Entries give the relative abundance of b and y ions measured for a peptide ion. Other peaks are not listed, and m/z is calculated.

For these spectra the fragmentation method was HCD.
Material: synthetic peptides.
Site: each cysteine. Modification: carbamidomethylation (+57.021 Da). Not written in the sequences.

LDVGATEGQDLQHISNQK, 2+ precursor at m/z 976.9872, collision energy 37
- 147.113=34 y1
- 229.118=71 b2
- 275.171=23 y2
- 389.214=13 y3
- 476.246=100 y4
- 589.330=37 y5
- 726.389=69 y6
- 854.448=12 y7
- 967.532=21 y8
- 1082.559=23 y9
- 1267.639=40 y11

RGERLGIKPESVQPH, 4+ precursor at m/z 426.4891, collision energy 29
- 156.077=91 y1
- 214.130=2 b2
- 250.140=11 b4^2
- 253.130=84 y2
- 335.193=5 b6^2
- 336.542=20 b9^3
- 343.172=4 b3
- 379.556=13 b10^3
- 381.188=6 y3
- 391.735=41 b7^2
- 397.196=27 y7^2
- 408.567=18 b11^3
- 441.589=19 b12^3
- 454.261=5 y12^3
- 455.783=100 b8^2
- 480.257=8 y4
- 484.276=26 b13^3
- 516.627=11 b14^3
- 546.296=4 y10^2
- 567.289=30 y5
- 568.830=15 b10^2
- 612.346=11 b11^2
- 612.358=11 b5
- 661.881=23 b12^2
- 696.331=10 y6
- 725.910=27 b13^2
- 793.384=7 y7

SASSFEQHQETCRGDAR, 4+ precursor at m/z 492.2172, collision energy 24
- 159.076=15 b2
- 175.119=1 y1
- 246.108=2 b3
- 246.156=5 y2
- 418.196=1 y7^2
- 418.204=1 y4
- 453.206=2 y11^3
- 496.220=2 y12^3
- 545.243=9 y13^3
- 546.746=2 y9^2
- 574.253=14 y14^3
- 603.264=100 y15^3
- 615.276=2 y10^2
- 626.943=8 y16^3
- 679.305=1 y11^2
- 743.826=1 y12^2
- 817.360=1 y13^2

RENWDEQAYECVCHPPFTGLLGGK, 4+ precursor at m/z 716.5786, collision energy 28
- 147.113=9 y1
- 204.134=6 y2
- 261.156=15 y3
- 286.151=5 b2
- 351.154=8 b5^2
- 374.240=6 y4
- 400.194=18 b3
- 415.675=23 b6^2
- 479.704=17 b7^2
- 493.787=15 y10^2
- 514.923=6 y14^3
- 515.223=25 b8^2
- 544.345=5 y6
- 562.317=8 y11^2
- 586.273=26 b4
- 612.292=16 y16^3
- 642.332=20 y12^2
- 691.866=20 y13^2
- 701.300=61 b5
- 771.881=76 y14^2
- 830.343=43 b6
- 836.403=89 y15^2
- 917.934=100 y16^2
- 953.453=66 y17^2
- 958.401=34 b7
- 986.567=41 y10
- 1017.482=7 y18^2
- 1029.438=45 b8
- 1123.626=6 y11
- 1192.502=6 b9

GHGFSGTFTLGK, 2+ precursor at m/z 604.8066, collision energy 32
- 147.113=14 y1
- 195.088=100 b2
- 204.134=43 y2
- 252.109=29 b3
- 317.218=18 y3
- 399.178=5 b4
- 418.266=15 y4
- 446.701=3 b9^2
- 486.210=4 b5
- 543.231=2 b6
- 565.334=6 y5
- 576.296=16 y11^2
- 644.279=7 b7
- 666.382=2 y6
- 723.404=10 y7
- 791.347=6 b8
- 810.436=19 y8
- 892.395=8 b9
- 957.504=12 y9
- 1005.479=4 b10
- 1014.525=58 y10
- 1062.500=3 b11

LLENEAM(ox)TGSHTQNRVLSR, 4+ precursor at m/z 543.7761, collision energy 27
- 175.119=2 y1
- 227.175=36 b2
- 356.218=5 b3
- 418.894=1 y11^3
- 436.757=2 y7^2
- 452.576=5 y12^3
- 470.261=1 b4
- 487.281=4 y8^2
- 501.588=6 y13^3
- 525.267=21 y14^3
- 555.810=7 y9^2
- 568.281=12 y15^3
- 599.326=8 y10^2
- 606.295=44 y16^3
- 627.837=25 y11^2
- 649.310=100 y17^3
- 670.341=3 b6
- 678.361=40 y12^2
- 687.004=27 y18^3
- 751.878=27 y13^2
- 787.397=32 y14^2
- 851.918=13 y15^2
- 908.940=6 y16^2

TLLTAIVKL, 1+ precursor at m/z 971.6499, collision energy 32
- 215.139=57 b2
- 260.197=43 y2
- 328.223=26 b3
- 500.308=100 b5
- 613.392=53 b6

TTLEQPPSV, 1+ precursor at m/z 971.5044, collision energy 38
- 118.086=1 y1
- 203.103=9 b2
- 205.118=10 y2
- 302.171=63 y3
- 316.187=3 b3
- 399.224=100 y4
- 445.229=3 b4
- 670.341=1 b6

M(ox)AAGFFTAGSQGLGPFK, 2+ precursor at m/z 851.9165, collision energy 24
- 147.113=14 y1
- 219.080=96 b2
- 290.117=70 b3
- 294.181=3 y2
- 347.138=32 b4
- 391.234=23 y3
- 448.255=51 y4
- 494.207=56 b5
- 561.340=7 y5
- 605.317=6 y12^2
- 618.361=25 y6
- 641.275=29 b6
- 742.323=15 b7
- 742.880=11 y15^2
- 746.420=13 y7
- 813.360=14 b8
- 833.452=19 y8
- 890.473=88 y9
- 961.510=72 y10
- 1062.558=100 y11
- 1209.626=91 y12
- 1255.578=5 b13
- 1356.695=23 y13
- 1413.716=56 y14
- 1484.753=18 y15

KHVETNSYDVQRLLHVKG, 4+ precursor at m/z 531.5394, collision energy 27
- 204.134=16 y2
- 247.640=2 b4^2
- 266.161=7 b2
- 298.164=7 b5^2
- 303.203=5 y3
- 350.557=2 y9^3
- 355.185=11 b6^2
- 365.230=7 b3
- 388.900=3 y10^3
- 398.701=14 b7^2
- 411.769=2 y7^2
- 440.262=5 y4
- 443.254=14 y11^3
- 472.265=12 y12^3
- 475.798=10 y8^2
- 480.233=3 b8^2
- 494.272=8 b4
- 510.279=3 y13^3
- 525.333=24 y9^2
- 537.746=8 b9^2
- 543.962=3 y14^3
- 582.846=100 y10^2
- 595.320=7 b5
- 607.652=13 b15^3
- 619.999=2 y16^3
- 640.674=10 b16^3
- 664.378=59 y11^2
- 665.685=17 y17^3
- 707.894=59 y12^2
- 709.363=9 b6
- 764.915=17 y13^2
- 796.395=9 b7
- 815.439=9 y14^2
- 842.444=6 b14^2
- 910.974=3 b15^2

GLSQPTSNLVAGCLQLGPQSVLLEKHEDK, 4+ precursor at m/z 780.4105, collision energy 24
- 147.113=6 y1
- 171.113=18 b2
- 258.145=7 b3
- 386.203=16 b4
- 449.735=7 y7^2
- 612.007=8 y16^3
- 656.336=5 y5
- 684.358=7 y18^3
- 708.037=10 y19^3
- 711.883=19 y12^2
- 740.394=100 y13^2
- 785.379=12 y6
- 796.936=56 y14^2
- 860.965=48 y15^2
- 898.463=28 y7
- 911.813=28 y25^3
- 917.507=32 y16^2
- 997.522=30 y17^2
- 997.531=30 b10
- 1026.033=47 y18^2
- 1061.552=56 y19^2
- 1285.620=6 b13

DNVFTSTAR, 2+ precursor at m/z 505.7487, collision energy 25
- 175.119=7 y1
- 230.077=87 b2
- 246.156=2 y2
- 329.146=35 b3
- 341.680=2 y6^2
- 347.204=3 y3
- 391.214=4 y7^2
- 434.236=15 y4
- 476.214=4 b4
- 535.283=57 y5
- 682.352=100 y6
- 781.420=18 y7